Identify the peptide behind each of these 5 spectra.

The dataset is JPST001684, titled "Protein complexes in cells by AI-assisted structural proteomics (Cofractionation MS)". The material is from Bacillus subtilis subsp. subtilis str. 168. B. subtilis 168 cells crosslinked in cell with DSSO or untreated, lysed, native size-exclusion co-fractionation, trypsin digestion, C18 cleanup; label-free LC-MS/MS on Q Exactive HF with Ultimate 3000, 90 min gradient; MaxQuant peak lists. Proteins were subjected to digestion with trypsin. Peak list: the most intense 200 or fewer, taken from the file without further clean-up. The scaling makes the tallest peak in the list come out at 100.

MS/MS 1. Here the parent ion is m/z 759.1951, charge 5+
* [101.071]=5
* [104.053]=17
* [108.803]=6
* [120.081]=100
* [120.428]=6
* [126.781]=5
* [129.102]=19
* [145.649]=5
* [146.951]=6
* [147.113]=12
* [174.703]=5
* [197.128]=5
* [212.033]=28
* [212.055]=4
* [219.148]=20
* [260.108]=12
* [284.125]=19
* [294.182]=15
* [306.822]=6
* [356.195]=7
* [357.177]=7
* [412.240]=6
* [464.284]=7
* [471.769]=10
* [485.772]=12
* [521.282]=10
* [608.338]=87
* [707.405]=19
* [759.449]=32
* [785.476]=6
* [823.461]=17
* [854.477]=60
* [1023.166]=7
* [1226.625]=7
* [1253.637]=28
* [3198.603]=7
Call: DGKLPVVNFAAGGVATPADAALMMQLGADGVFVGSGIFK (highly likely, 90%)
Matched peaks: 147.113: y1, 294.182: y2, 464.284: y4, 608.338: y6, 707.405: y7, 854.477: y8, 1253.637: y13, 823.461: b8, 412.240: b8²⁺, 485.772: b9²⁺, 521.282: b10²⁺, 1226.625: b13, 129.102: y1-H2O, 284.125: b3-NH3, 197.128: int(PV), 260.108: int(MQ), 357.177: int(LGAD), 101.071: immonium Q, 104.053: immonium M, 120.081: immonium F

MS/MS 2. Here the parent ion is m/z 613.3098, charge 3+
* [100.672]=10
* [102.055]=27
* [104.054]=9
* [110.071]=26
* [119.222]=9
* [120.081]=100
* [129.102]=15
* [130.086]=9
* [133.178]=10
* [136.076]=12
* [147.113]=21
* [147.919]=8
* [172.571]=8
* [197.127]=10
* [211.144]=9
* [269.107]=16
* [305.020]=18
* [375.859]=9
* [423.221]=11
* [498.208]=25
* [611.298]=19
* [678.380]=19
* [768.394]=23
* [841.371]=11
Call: HMTQITEATFAALFEK (highly likely, 90%)
Matched peaks: 147.113: y1, 423.221: y3, 678.380: y6, 269.107: b2, 498.208: b4, 611.298: b5, 841.371: b7, 129.102: y1-H2O, 130.086: y1-NH3, 102.055: immonium E, 104.054: immonium M, 110.071: immonium H, 120.081: immonium F

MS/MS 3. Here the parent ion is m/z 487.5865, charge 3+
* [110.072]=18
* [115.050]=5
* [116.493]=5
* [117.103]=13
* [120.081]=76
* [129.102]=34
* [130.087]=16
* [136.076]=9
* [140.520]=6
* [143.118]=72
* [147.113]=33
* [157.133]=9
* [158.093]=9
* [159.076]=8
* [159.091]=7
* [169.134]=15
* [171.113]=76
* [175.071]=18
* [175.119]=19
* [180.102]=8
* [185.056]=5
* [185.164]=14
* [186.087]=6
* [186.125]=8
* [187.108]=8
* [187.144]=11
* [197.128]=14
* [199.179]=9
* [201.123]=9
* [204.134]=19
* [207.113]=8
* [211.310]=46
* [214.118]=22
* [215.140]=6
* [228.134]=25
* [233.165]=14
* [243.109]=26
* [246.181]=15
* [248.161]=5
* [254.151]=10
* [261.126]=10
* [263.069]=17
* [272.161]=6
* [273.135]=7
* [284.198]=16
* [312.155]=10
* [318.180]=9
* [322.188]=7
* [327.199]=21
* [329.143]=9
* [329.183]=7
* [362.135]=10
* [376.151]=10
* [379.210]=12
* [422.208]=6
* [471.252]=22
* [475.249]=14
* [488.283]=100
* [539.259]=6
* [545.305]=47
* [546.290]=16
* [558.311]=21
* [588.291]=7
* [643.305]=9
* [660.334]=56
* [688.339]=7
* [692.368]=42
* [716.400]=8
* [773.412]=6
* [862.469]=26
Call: GGVIM[Oxidation]DVINAEQAK (almost certain, 99%)
Matched peaks: 147.113: y1, 475.249: y4, 546.290: y5, 660.334: y6, 773.412: y7, 115.050: b2, 214.118: b3, 327.199: b4, 688.339: b7, 129.102: y1-H2O, 130.087: y1-NH3, 201.123: y2-NH3, 329.183: y3-NH3, 643.305: y6-NH3, 186.125: a3

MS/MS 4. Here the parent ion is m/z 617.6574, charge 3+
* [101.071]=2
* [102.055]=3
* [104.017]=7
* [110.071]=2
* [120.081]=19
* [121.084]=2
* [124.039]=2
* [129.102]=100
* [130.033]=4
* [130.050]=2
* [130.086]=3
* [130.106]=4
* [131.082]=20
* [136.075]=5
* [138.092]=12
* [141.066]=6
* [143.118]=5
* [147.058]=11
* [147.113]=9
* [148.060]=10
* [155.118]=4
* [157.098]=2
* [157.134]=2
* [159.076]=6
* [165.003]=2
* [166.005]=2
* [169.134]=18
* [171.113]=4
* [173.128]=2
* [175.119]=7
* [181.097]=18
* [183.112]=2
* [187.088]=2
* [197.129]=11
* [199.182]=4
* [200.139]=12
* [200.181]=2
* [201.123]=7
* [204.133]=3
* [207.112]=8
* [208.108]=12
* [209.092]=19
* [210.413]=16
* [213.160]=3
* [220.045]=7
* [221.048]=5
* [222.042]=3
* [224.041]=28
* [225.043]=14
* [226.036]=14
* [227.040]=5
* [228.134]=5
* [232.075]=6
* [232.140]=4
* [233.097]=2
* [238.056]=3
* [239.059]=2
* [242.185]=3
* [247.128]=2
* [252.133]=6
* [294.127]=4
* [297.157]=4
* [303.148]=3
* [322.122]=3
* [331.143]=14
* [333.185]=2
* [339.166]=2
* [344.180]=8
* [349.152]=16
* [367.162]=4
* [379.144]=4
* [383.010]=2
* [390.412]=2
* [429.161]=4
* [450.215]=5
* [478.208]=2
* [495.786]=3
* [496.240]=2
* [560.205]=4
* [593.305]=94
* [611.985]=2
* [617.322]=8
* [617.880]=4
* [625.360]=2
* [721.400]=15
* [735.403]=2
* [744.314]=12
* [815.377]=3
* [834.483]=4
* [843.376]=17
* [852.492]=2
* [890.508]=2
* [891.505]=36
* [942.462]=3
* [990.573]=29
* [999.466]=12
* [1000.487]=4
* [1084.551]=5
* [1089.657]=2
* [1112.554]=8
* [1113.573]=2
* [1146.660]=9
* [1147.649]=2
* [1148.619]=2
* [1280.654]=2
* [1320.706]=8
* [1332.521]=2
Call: QPASFC[+71.0371]GVVGLKPTYGR (highly likely, 90%)
Matched peaks: 175.119: y1, 232.140: y2, 593.305: y5, 721.400: y6, 834.483: y7, 891.505: y8, 990.573: y9, 495.786: y9²⁺, 1146.660: y11, 1320.706: y12, 297.157: b3, 208.108: b2-H2O, 209.092: b2-NH3, 367.162: b4-NH3, 744.314: b7-H2O, 843.376: b8-H2O, 999.466: b10-H2O, 1112.554: b11-H2O, 101.071: a1, 611.985: precursor-NH3³⁺, 129.102: int(GV-CO), 131.082: int(AS-CO), 141.066: int(AS-H2O), 143.118: int(GL-CO), 157.098: int(GV), 159.076: int(AS), 171.113: int(GL), 232.075: int(C[+71.0371]G), 242.185: int(LK), 294.127: int(FC[+71.0371]-CO), 322.122: int(FC[+71.0371]), 331.143: int(C[+71.0371]GV), 379.144: int(FC[+71.0371]G), 478.208: int(FC[+71.0371]GV), 120.081: immonium F, 136.075: immonium Y, 121.084: immonium F M+1

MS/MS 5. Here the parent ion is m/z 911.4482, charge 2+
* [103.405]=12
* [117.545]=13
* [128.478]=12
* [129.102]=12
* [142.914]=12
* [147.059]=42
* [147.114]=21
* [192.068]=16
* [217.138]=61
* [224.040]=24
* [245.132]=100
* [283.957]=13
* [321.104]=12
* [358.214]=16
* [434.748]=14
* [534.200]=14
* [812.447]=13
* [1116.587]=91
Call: MLIC[+71.0371]C[+71.0371]PTNITSVEQK (highly likely, 90%)
Matched peaks: 147.114: y1, 1116.587: y10, 245.132: b2, 358.214: b3, 129.102: y1-H2O, 217.138: a2